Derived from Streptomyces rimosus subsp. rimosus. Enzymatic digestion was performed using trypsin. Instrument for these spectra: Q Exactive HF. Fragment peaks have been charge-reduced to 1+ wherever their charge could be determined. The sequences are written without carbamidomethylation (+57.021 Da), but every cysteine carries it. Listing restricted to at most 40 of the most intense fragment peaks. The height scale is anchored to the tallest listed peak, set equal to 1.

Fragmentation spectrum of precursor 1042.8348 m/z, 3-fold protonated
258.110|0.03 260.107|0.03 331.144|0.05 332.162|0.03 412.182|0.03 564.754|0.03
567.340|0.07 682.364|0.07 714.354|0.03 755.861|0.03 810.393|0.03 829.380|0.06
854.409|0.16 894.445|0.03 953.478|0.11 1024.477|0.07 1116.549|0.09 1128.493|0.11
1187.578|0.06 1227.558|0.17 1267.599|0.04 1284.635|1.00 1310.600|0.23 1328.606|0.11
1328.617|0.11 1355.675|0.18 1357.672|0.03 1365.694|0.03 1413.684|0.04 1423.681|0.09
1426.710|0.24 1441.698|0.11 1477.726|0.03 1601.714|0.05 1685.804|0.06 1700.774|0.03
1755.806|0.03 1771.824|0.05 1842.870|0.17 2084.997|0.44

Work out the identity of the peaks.
mz,ion
567.340,y5
682.364,y6
854.409,y8
953.478,y9
1116.549,y10
1187.578,y11
1284.635,y12
1355.675,y13
1426.710,y14
1685.804,y16
258.110,b3
714.354,b8
829.380,b9
1128.493,b12
564.754,b12^2+
1227.558,b13
1328.606,b14
1441.698,b15
1601.714,b16
1700.774,b17
1771.824,b18
1842.870,b19
1267.599,y12-17
412.182,b5-18
1310.600,b14-18
1423.681,b15-18
1328.617,b27-17^2+
260.107,internal CV
331.144,internal CVA
332.162,internal PAY

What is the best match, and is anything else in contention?
DAATAAGRDPSDVTICVAAPAYVGDDLAHAR
Confidence: high

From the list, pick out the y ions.
y5, y6, y8, y9, y10, y11, y12, y13, y14 and y16.

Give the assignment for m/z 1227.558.
m/z 1227.558 is identified as b13, representing the first 13 residues (DAATAAGRDPSDV), charge 1+.

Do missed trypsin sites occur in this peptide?
Yes, 1: after R8.